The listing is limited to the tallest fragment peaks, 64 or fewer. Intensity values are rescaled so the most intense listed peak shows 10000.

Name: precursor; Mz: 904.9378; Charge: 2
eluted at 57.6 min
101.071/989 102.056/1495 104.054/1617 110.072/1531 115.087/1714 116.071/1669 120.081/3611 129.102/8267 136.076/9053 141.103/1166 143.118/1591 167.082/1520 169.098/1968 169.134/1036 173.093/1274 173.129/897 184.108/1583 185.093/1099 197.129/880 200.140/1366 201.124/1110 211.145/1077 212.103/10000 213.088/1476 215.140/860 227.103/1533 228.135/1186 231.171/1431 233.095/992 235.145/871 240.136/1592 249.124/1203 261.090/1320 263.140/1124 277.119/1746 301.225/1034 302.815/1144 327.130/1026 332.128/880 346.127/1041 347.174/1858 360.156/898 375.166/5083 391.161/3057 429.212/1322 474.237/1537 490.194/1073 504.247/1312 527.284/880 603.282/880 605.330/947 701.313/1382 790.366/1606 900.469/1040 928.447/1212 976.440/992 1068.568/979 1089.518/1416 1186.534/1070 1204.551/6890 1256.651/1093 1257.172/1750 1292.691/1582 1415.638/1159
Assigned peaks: 102.056 immonium E; 120.081 immonium F; 136.076 immonium Y; 231.171 y2; 249.124 a2; 277.119 b2; 327.130 DPN internal; 375.166 PNY internal; 391.161 b3; 474.237 PNYV internal; 490.194 DPNY internal; 504.247 b4; 605.330 y5; 976.440 b9; 1089.518 b10; 1186.534 b11-H2O; 1204.551 b11; 1415.638 b13
Likeliest peptide: FENLKGGDDLDPNYVL, 99%
PTMs: none | Calculated mass: 1807.8628 Da | Mass error: -1.0 ppm | Explained intensity: 37% | Cleavages seen: 8 of 15 | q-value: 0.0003 | Residues whose order the peaks leave open: F1-E2, K5-D9, P12-N13, V15-L16

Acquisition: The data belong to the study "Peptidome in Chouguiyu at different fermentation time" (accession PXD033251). Origin (species): Siniperca chuatsi. Sample details: material: fermented fish (Chouguiyu); treatment: spontaneous fermentation; time: 8 days fermentation; extract: peptide extract (0.01 M HCl, ethanol deproteinised). The samples were not digested with a protease. MS instrument: Q Exactive HF | fragmentation: HCD.